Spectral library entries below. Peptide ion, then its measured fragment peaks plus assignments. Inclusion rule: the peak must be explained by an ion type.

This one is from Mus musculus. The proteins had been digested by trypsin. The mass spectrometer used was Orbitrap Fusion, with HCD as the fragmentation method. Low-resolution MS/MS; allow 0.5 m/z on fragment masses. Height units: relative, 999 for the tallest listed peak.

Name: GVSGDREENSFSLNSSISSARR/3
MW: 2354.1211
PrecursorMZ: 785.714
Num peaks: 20
129.13 650 a2
175.09 542 y1
472.15 96 y4-17
559.31 167 y5-17
572.30 194 b6
576.19 127 y5
647.53 619 y17^3
662.82 114 y12^2
779.70 999 precursor-18^3
825.01 210 b16-18^2
828.36 258 y15^2
846.41 167 y8-17
892.69 330 y16^2
944.39 140 b9
960.42 215 y9-17
1047.65 425 y19-18^2
1091.08 563 b21^2 or y20-18^2
1100.19 462 y20^2
1178.59 141 b11
1265.52 120 b12
Match probability: 99%